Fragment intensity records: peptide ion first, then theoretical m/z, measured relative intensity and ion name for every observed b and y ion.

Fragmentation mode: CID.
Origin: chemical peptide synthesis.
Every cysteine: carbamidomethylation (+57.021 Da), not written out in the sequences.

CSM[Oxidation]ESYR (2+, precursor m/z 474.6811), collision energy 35
175.119|0.47 y1, 248.070|0.28 b2,
338.182|0.38 y2, 351.150|0.16 y5 2+,
395.105|0.32 b3, 425.214|1.00 y3,
524.148|0.12 b4, 554.257|0.84 y4,
611.180|0.18 b5, 701.292|0.64 y5,
774.243|0.06 b6, 788.324|0.15 y6

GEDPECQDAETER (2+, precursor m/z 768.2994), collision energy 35
302.098|0.01 b3, 304.162|0.01 y2,
399.151|0.01 b4, 405.209|0.08 y3,
424.691|0.01 y7 2+, 504.706|0.01 y8 2+,
528.194|0.03 b5, 534.252|0.06 y4,
569.227|0.01 y9 2+, 605.289|0.08 y5,
617.754|1.00 y10 2+, 675.267|0.44 y11 2+,
688.224|0.05 b6, 720.316|0.10 y6,
739.789|0.01 y12 2+, 816.283|0.05 b7,
848.374|0.08 y7, 931.310|0.04 b8,
1002.347|0.04 b9, 1008.405|0.13 y8,
1131.390|0.06 b10, 1137.448|0.02 y9,
1232.437|0.01 b11, 1234.500|0.05 y10,
1349.527|0.01 y11, 1361.480|0.02 b12

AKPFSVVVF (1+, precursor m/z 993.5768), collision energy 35
444.261|0.02 b4, 531.293|0.04 b5,
550.324|0.01 y5, 630.361|0.21 b6,
729.429|0.39 b7, 794.445|0.24 y7,
828.498|1.00 b8, 922.540|0.01 y8

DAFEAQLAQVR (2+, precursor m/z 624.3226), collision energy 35
175.119|0.02 y1, 187.071|0.01 b2,
274.187|0.37 y2, 334.140|0.13 b3,
357.716|0.01 y6 2+, 393.235|0.01 y7 2+,
402.246|0.81 y3, 463.182|0.23 b4,
473.283|1.00 y4, 531.291|0.55 y9 2+,
534.219|0.30 b5, 566.809|0.01 y10 2+,
586.367|0.54 y5, 662.278|0.25 b6,
714.426|0.52 y6, 775.362|0.76 b7,
785.463|0.61 y7, 846.399|0.66 b8,
914.505|0.34 y8, 974.458|0.37 b9,
1061.574|0.04 y9, 1073.526|0.33 b10,
1132.611|0.01 y10

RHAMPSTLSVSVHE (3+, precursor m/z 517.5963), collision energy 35
148.060|0.01 y1, 183.106|0.01 b3 2+,
248.626|0.03 b4 2+, 285.119|0.09 y2,
294.167|0.01 b2, 297.152|0.03 b5 2+,
329.164|0.08 y6 2+, 340.668|0.04 b6 2+,
365.204|0.05 b3, 384.188|0.17 y3,
385.706|0.17 y7 2+, 391.192|0.22 b7 2+,
436.230|0.08 y8 2+, 447.734|0.75 b8 2+,
471.220|0.57 y4, 479.746|0.03 y9 2+,
491.250|0.63 b9 2+, 496.245|0.50 b4,
528.272|0.36 y10 2+, 540.785|0.09 b10 2+,
570.288|0.40 y5, 584.301|0.21 b11 2+,
593.298|0.01 b5, 593.792|0.05 y11 2+,
629.311|0.01 y12 2+, 633.835|0.02 b12 2+,
657.320|1.00 y6, 680.330|0.07 b6,
697.840|0.01 y13 2+, 702.364|0.10 b13 2+,
770.404|0.15 y7, 781.377|0.18 b7,
871.452|0.06 y8, 894.461|0.05 b8,
958.484|0.01 y9, 981.493|0.01 b9,
1055.537|0.02 y10

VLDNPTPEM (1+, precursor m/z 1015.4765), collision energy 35
328.187|0.01 b3, 376.154|0.45 y3,
442.230|0.13 b4, 477.201|0.04 y4,
539.282|0.05 b5, 574.254|0.66 y5,
640.330|1.00 b6, 688.297|0.19 y6,
737.383|0.02 b7, 803.324|0.06 y7,
866.425|0.42 b8, 916.408|0.02 y8

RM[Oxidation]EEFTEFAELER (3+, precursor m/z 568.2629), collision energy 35
175.119|0.06 y1, 209.126|0.01 y3 2+,
217.097|0.01 b3 2+, 304.144|0.26 b2,
304.162|0.26 y2, 309.166|0.03 y5 2+,
355.152|0.02 b5 2+, 382.701|0.30 y6 2+,
405.676|0.09 b6 2+, 417.246|0.34 y3,
433.186|0.03 b3, 447.222|0.12 y7 2+,
470.197|0.32 b7 2+, 497.746|0.12 y8 2+,
543.732|1.00 b8 2+, 546.288|0.76 y4,
562.229|0.36 b4, 571.280|0.01 y9 2+,
579.250|0.69 b9 2+, 617.325|0.52 y5,
643.772|0.64 b10 2+, 700.314|0.64 b11 2+,
700.322|0.64 y11 2+, 709.297|0.10 b5,
764.394|0.60 y6, 764.835|0.60 b12 2+,
773.840|0.09 y12 2+, 810.345|0.10 b6,
893.436|0.09 y7, 939.388|0.23 b7,
994.484|0.02 y8, 1086.456|0.02 b8,
1157.493|0.01 b9, 1286.536|0.01 b10

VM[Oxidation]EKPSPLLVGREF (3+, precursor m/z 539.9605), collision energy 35
166.086|0.05 y1, 226.119|0.01 y3 2+,
247.111|0.03 b2, 295.129|0.01 y2,
301.154|0.01 b5 2+, 304.164|0.14 y5 2+,
344.670|0.01 b6 2+, 360.706|0.13 y6 2+,
376.154|0.03 b3, 393.197|0.07 b7 2+,
417.248|0.01 y7 2+, 449.739|0.45 b8 2+,
451.230|0.03 y3, 465.774|0.08 y8 2+,
504.249|0.07 b4, 506.281|0.63 b9 2+,
508.251|1.00 y4, 509.290|0.22 y9 2+,
555.815|0.16 b10 2+, 557.816|0.01 y10 2+,
584.326|0.02 b11 2+, 601.301|0.01 b5,
607.320|0.94 y5, 621.864|0.02 y11 2+,
662.376|0.03 b12 2+, 686.385|0.20 y12 2+,
688.333|0.05 b6, 720.404|0.36 y6,
726.898|0.12 b13 2+, 759.903|0.07 y13 2+,
785.386|0.01 b7, 833.488|0.03 y7,
898.470|0.18 b8, 930.541|0.01 y8,
1011.554|0.11 b9, 1017.573|0.01 y9,
1114.625|0.01 y10

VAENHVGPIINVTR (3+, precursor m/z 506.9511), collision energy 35
171.113|0.12 b2, 175.119|0.01 y1,
188.121|0.01 y3 2+, 245.143|0.03 y4 2+,
276.132|0.16 b5 2+, 276.167|0.16 y2,
300.155|0.02 b3, 301.685|0.14 y5 2+,
325.666|0.02 b6 2+, 354.177|0.03 b7 2+,
358.227|0.01 y6 2+, 375.235|0.21 y3,
402.704|0.15 b8 2+, 406.753|0.25 y7 2+,
414.198|0.01 b4, 435.264|0.15 y8 2+,
459.246|0.34 b9 2+, 484.798|0.09 y9 2+,
489.278|0.92 y4, 515.788|0.08 b10 2+,
551.257|0.09 b5, 553.327|0.06 y10 2+,
572.809|0.20 b11 2+, 602.362|0.61 y5,
610.349|0.12 y11 2+, 622.343|0.16 b12 2+,
650.326|0.11 b6, 672.867|0.02 b13 2+,
707.347|0.16 b7, 710.389|1.00 y13 2+,
715.446|0.08 y6, 804.400|0.01 b8,
812.499|0.05 y7, 869.520|0.09 y8,
917.484|0.28 b9, 968.589|0.01 y9,
1030.568|0.05 b10, 1105.648|0.01 y10,
1144.611|0.01 b11

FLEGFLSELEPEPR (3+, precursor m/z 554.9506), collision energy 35
175.119|0.04 y1, 201.111|0.01 y3 2+,
249.637|0.26 y4 2+, 261.160|0.02 b2,
272.172|0.09 y2, 314.158|0.01 y5 2+,
370.701|0.03 y6 2+, 390.202|0.04 b3,
401.214|0.02 y3, 435.222|0.03 y7 2+,
447.224|0.02 b4, 478.738|0.08 y8 2+,
498.267|1.00 y4, 535.280|0.08 y9 2+,
594.292|0.16 b5, 627.310|0.18 y5,
637.325|0.02 y11 2+, 701.846|0.03 y12 2+,
707.376|0.20 b6, 740.394|0.05 y6,
758.388|0.01 y13 2+, 794.408|0.05 b7,
869.436|0.01 y7, 923.451|0.20 b8,
956.468|0.01 y8, 1036.535|0.08 b9,
1165.578|0.09 b10

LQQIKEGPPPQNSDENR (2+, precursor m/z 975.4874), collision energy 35
289.162|0.03 y2, 370.208|0.17 b3,
418.204|0.17 y3, 480.212|0.01 y8 2+,
483.293|0.13 b4, 496.282|0.01 b9 2+,
528.739|0.01 y9 2+, 533.231|0.05 y4,
577.265|0.01 y10 2+, 605.776|0.02 y11 2+,
611.388|0.03 b5, 620.263|0.07 y5,
670.297|0.01 y12 2+, 709.375|0.01 b13 2+,
734.306|0.25 y6, 734.345|0.25 y13 2+,
740.430|0.30 b6, 766.889|0.01 b14 2+,
790.887|0.10 y14 2+, 797.452|0.24 b7,
831.410|0.01 b15 2+, 854.916|0.07 y15 2+,
862.365|0.01 y7, 894.504|0.06 b8,
918.945|0.03 y16 2+, 959.418|0.14 y8,
991.557|0.01 b9, 1056.470|0.23 y9,
1088.610|0.01 b10, 1153.523|0.85 y10,
1210.545|1.00 y11, 1216.668|0.05 b11,
1330.711|0.06 b12, 1339.587|0.48 y12,
1417.743|0.02 b13, 1467.682|0.24 y13,
1532.770|0.19 b14, 1580.766|0.06 y14,
1661.813|0.06 b15, 1708.825|0.01 y15,
1775.856|0.03 b16

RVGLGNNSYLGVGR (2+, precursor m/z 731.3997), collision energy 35
232.140|0.10 y2, 256.177|0.05 b2,
313.198|0.08 b3, 331.209|0.05 y3,
356.198|0.01 b7 2+, 376.208|0.02 y7 2+,
388.230|0.21 y4, 399.714|0.04 b8 2+,
426.282|0.08 b4, 433.230|0.02 y8 2+,
481.246|0.04 b9 2+, 483.304|0.12 b5,
490.251|0.03 y9 2+, 501.314|0.37 y5,
518.762|0.01 y10 2+, 537.788|0.06 b10 2+,
566.299|0.14 b11 2+, 575.304|0.01 y11 2+,
597.347|0.23 b6, 615.833|0.17 b12 2+,
653.349|0.12 y13 2+, 664.378|0.29 y6,
711.390|0.35 b7, 751.410|0.32 y7,
798.422|0.24 b8, 865.453|0.26 y8,
961.485|0.58 b9, 979.496|0.15 y9,
1036.517|0.49 y10, 1074.569|1.00 b10,
1131.591|0.84 b11, 1149.601|0.15 y11,
1206.623|0.47 y12, 1230.659|0.60 b12,
1287.680|0.63 b13, 1305.691|0.84 y13

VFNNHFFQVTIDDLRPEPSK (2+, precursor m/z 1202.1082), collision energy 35
361.187|0.01 b3, 460.240|0.01 y4,
475.230|0.01 b4, 557.293|0.19 y5,
585.312|0.03 y10 2+, 612.289|0.12 b5,
635.836|0.01 y11 2+, 674.346|0.01 b11 2+,
685.370|0.01 y12 2+, 713.394|0.12 y6,
731.859|0.07 b12 2+, 749.399|0.07 y13 2+,
759.357|0.20 b6, 789.373|0.02 b13 2+,
822.933|0.01 y14 2+, 826.478|1.00 y7,
845.915|0.01 b14 2+, 896.467|0.02 y15 2+,
906.426|0.13 b7, 923.965|0.14 b15 2+,
941.505|0.51 y8, 964.997|0.11 y16 2+,
972.492|0.10 b16 2+, 1022.018|0.09 y17 2+,
1034.484|0.26 b8, 1037.013|0.33 b17 2+,
1056.532|0.20 y9, 1079.040|0.10 y18 2+,
1085.539|0.02 b18 2+, 1129.055|0.14 b19 2+,
1133.553|0.32 b9, 1152.574|0.06 y19 2+,
1169.616|0.11 y10, 1234.600|0.06 b10,
1270.664|0.37 y11, 1347.684|0.09 b11,
1369.732|0.19 y12, 1462.711|0.30 b12,
1497.791|0.12 y13, 1577.738|0.62 b13,
1644.859|0.31 y14, 1690.822|0.07 b14,
1791.928|0.22 y15, 1846.923|0.13 b15,
1928.986|0.03 y16, 1943.976|0.01 b16

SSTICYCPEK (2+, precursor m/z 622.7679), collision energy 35
175.071|0.01 b2, 276.119|0.05 b3,
276.155|0.05 y2, 348.655|0.01 y5 2+,
373.208|0.30 y3, 389.203|0.08 b4,
428.670|0.04 y6 2+, 485.212|0.06 y7 2+,
533.239|0.24 y4, 535.736|0.33 y8 2+,
549.234|0.06 b5, 579.252|0.02 y9 2+,
696.302|0.31 y5, 712.297|0.06 b6,
856.333|1.00 y6, 872.328|0.10 b7,
969.380|0.19 b8, 969.417|0.19 y7,
1070.464|0.08 y8, 1098.423|0.10 b9,
1157.497|0.01 y9